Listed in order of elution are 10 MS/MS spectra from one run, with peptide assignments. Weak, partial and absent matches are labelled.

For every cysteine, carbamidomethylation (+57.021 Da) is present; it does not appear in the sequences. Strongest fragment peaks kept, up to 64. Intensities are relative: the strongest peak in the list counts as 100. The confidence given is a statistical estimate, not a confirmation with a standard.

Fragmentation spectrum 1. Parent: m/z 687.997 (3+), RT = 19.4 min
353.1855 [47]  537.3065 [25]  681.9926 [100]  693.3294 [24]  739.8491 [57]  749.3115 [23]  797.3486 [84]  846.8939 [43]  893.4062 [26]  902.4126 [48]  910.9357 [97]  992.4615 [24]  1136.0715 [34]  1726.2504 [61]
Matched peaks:
353.1855,b3-NH3
537.3065,y5
681.9926,p-H2O 3+
739.8491,y13 2+
797.3486,y14 2+
846.8939,y15 2+
902.4126,y16-NH3 2+
910.9357,y16 2+
Leading candidate: QLQVDDSTEDKEHFTAAK
Certainty: highly likely, 90%
Alternatives: none in contention
Chemical formula: C87H136N24O34
Theoretical neutral mass: 2060.9651 Da
Stretches of unproven order: Q1-L2, D6-H13, F14-K18

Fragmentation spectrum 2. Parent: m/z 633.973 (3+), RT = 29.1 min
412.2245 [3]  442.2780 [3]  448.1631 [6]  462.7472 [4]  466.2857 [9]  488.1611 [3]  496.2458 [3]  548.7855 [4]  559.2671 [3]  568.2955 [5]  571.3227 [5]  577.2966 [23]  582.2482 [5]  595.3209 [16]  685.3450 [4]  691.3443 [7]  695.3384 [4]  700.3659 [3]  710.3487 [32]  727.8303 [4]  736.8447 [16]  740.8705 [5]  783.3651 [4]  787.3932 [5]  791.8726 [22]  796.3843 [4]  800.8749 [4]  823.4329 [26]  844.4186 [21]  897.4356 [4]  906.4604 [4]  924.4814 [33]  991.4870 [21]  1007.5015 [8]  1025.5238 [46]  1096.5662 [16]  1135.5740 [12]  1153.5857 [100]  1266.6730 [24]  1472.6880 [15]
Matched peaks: nothing assigned
Leading candidate: unidentified

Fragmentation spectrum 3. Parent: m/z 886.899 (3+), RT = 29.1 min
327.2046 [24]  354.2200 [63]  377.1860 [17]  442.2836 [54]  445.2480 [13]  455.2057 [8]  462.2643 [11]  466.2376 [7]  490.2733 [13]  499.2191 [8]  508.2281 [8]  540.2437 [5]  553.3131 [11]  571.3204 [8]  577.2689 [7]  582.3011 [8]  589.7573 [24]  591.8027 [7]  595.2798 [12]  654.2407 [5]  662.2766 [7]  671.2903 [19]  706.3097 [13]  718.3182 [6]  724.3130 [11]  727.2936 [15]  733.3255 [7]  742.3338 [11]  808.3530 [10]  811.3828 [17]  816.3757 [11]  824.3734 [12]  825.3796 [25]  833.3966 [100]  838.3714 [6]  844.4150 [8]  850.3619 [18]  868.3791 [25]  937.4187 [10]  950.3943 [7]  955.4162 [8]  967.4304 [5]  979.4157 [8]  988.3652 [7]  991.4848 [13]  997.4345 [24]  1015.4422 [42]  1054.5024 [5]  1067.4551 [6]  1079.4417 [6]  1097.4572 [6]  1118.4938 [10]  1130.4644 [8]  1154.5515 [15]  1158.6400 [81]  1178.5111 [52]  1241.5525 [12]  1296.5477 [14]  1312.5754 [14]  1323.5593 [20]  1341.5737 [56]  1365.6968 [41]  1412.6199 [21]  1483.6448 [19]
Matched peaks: nothing assigned
Leading candidate: no peptide assigned

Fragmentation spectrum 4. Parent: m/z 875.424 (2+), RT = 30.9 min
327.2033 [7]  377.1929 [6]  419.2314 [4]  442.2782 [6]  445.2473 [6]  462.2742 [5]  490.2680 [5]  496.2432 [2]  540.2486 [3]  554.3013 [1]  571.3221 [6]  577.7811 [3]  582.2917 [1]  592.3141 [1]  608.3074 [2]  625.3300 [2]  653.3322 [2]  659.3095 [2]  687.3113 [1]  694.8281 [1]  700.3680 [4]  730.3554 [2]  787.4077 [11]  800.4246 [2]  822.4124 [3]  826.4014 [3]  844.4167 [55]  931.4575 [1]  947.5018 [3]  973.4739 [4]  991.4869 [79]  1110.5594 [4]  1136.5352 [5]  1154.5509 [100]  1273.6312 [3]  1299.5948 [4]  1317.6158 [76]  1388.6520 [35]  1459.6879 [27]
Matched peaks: nothing assigned
Leading candidate: unidentified

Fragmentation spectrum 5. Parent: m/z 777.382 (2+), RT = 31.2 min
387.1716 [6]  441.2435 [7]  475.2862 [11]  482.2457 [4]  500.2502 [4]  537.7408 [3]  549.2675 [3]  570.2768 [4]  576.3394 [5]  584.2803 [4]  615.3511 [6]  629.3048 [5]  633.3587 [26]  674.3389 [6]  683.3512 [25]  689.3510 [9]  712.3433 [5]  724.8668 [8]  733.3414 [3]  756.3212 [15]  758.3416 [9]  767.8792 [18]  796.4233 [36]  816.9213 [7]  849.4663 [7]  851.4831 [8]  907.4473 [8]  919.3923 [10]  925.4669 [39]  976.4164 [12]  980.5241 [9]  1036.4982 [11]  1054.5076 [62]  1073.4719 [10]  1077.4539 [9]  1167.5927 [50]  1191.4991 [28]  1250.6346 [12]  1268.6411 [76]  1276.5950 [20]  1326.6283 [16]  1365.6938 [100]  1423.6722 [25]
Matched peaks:
482.2457,b5-H2O
500.2502,b5
629.3048,b6
733.3414,y12-NH3 2+
758.3416,b7
796.4233,y6
907.4473,y7-H2O
925.4669,y7
1036.4982,y8-H2O
1054.5076,y8
Leading candidate: AGQRSEESKGWYR
Certainty: less likely, 25%
Alternatives: none in contention

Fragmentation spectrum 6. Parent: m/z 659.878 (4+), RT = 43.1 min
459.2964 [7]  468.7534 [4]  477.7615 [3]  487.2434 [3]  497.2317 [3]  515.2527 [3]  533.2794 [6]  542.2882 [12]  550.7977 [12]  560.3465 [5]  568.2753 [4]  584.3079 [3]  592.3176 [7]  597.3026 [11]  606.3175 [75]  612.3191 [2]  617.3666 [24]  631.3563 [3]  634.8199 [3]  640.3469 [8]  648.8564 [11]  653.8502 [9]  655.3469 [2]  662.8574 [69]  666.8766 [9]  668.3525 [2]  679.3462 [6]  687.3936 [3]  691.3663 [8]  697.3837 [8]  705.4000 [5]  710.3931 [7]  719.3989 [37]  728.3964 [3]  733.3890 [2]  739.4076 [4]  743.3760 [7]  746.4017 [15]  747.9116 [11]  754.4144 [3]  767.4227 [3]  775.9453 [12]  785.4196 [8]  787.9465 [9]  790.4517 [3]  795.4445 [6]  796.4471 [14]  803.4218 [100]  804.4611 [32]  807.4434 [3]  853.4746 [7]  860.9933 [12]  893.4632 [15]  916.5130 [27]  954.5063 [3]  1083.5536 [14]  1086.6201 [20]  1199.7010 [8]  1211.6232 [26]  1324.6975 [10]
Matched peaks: nothing assigned
Leading candidate: not identified

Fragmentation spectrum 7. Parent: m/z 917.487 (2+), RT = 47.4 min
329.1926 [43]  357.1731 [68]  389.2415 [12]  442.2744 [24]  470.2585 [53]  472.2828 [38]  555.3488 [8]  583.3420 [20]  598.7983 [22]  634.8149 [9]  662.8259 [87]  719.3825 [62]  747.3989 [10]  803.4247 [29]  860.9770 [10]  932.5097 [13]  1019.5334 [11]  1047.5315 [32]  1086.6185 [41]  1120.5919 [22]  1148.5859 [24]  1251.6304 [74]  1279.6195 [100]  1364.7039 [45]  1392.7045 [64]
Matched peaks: nothing assigned
Leading candidate: unidentified

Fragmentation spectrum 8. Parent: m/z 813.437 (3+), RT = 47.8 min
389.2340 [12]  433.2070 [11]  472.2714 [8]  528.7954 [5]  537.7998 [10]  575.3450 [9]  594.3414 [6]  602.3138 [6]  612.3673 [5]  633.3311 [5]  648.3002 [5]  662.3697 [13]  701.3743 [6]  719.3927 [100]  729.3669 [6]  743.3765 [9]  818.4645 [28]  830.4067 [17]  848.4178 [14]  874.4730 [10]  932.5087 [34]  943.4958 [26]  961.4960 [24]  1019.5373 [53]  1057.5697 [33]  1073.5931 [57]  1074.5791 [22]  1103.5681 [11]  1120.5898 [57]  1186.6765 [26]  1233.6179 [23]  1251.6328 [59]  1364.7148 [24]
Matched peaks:
389.2340,y3
433.2070,int DFK(ac)
528.7954,b9-H2O 2+
537.7998,b9 2+
575.3450,y5
594.3414,b10 2+
633.3311,b5
662.3697,y6
701.3743,y7-H2O
719.3927,y7
729.3669,b6-H2O
818.4645,y8
830.4067,b7-H2O
848.4178,b7
932.5087,y9
943.4958,b8-H2O
961.4960,b8
1019.5373,y10
1057.5697,b9-NH3
1074.5791,b9
1103.5681,y11-NH3
1120.5898,y11
1233.6179,y12-H2O
1251.6328,y12
1364.7148,y13
Leading candidate: TVDFK(ac)NTLLIMTSNVGSSVIEK
Certainty: highly likely, 95%
Alternatives: none in contention
Chemical formula: C107H180N26O36S
Theoretical neutral mass: 2437.2774 Da
Stretches of unproven order: T1-K5, N6-T7, S18-V19, I20-K22

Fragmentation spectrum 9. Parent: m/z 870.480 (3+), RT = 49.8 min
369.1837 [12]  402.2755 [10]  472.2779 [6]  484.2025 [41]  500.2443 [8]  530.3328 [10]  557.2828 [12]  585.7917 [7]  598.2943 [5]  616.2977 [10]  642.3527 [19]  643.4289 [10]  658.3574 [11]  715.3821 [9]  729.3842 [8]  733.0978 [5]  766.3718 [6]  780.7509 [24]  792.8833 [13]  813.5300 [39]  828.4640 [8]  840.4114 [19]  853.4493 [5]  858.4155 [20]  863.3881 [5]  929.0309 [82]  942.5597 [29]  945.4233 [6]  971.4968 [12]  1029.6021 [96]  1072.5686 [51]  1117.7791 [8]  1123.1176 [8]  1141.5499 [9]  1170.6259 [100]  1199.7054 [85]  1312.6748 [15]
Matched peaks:
402.2755,y4
484.2025,int PVGDD
530.3328,y5
643.4289,y6
658.3574,int PGKDFL
813.5300,y8
929.0309,y18 2+
942.5597,y9
1029.6021,y10
1072.5686,y21 2+
1170.6259,y23 2+
1199.7054,y12
Leading candidate: LGVPVGDDPGKDFLGISEGLLQAIAK
Certainty: highly likely, 90%
Alternatives: none in contention
Chemical formula: C118H193N29O37
Theoretical neutral mass: 2608.4112 Da
Stretches of unproven order: L1-V3, P4-V5, G6-D8, P9-L14, G15-I16, G19-L20, A23-K26

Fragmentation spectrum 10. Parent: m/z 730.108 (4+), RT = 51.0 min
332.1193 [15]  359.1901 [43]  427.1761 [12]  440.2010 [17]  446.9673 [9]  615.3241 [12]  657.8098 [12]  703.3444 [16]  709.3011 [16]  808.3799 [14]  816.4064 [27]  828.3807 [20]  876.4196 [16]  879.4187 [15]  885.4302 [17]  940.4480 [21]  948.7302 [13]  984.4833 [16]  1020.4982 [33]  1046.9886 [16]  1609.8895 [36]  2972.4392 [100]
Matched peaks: nothing assigned
Leading candidate: no confident match

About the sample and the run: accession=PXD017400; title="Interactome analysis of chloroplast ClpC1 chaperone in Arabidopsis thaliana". The sample was sourced from Arabidopsis thaliana. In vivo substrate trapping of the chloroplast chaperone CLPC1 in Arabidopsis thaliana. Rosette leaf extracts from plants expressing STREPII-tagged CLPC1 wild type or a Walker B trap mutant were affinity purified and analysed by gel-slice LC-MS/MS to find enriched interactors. Recorded for this sample: material: rosette leaf, StrepTactin affinity eluate. Proteolysis was carried out with trypsin. MS/MS acquired on Q Exactive.